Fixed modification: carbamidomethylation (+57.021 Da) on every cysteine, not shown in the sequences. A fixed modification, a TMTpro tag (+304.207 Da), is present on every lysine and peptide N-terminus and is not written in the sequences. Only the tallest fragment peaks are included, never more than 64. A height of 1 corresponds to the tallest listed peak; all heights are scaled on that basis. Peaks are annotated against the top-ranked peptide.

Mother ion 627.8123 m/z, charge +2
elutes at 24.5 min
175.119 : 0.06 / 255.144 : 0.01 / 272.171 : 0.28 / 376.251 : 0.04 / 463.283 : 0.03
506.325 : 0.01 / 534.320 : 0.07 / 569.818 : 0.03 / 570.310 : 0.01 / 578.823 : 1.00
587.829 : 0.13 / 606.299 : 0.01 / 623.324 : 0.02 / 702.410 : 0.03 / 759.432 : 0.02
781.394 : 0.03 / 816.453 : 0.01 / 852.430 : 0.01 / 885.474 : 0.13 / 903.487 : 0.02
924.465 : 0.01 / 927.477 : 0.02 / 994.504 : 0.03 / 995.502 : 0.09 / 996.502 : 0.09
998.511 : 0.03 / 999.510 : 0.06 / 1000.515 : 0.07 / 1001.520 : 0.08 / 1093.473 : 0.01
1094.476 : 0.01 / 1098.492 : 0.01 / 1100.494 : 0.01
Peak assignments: y1 +R (175.119); y2 +P (272.171); b1 +A (376.251); b2 +S (463.283); b3 +A (534.320); b5 +PA (702.410); b6 +G (759.432); b7 +G (816.453); y2-NH3 (255.144); y7-H3PO4 (623.324); y9-H3PO4 (781.394); b8-H3PO4 (885.474); a3 (506.325); precursor-H3PO4 2+ (578.823)
Matches: {"ASAPAGGS(ph)PR": "very high, 99%"}
Calculated monoisotopic mass: 1253.6090 Da; Share of listed intensity explained: 70%; Backbone bonds with an ion: 8 of 9; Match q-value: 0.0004; Protein: RING finger protein 44 (RNF44, Q7L0R7); Position in protein: 72-81; Organism: Homo sapiens; Neutral mass: 1253.610 Da; Residues the ladder does not order: P4-A5

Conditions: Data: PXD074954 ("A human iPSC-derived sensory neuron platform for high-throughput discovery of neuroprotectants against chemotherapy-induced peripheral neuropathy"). Sampled organism(s): Homo sapiens. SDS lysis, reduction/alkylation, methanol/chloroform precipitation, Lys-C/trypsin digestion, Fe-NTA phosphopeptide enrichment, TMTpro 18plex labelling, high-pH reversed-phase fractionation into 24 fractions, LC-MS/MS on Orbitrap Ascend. Experimental condition: run type: fraction series; extract: Fe-NTA phosphopeptide enrichment; fraction: 21. Digestion protease: trypsin. Run on Orbitrap Ascend, fragmented with HCD.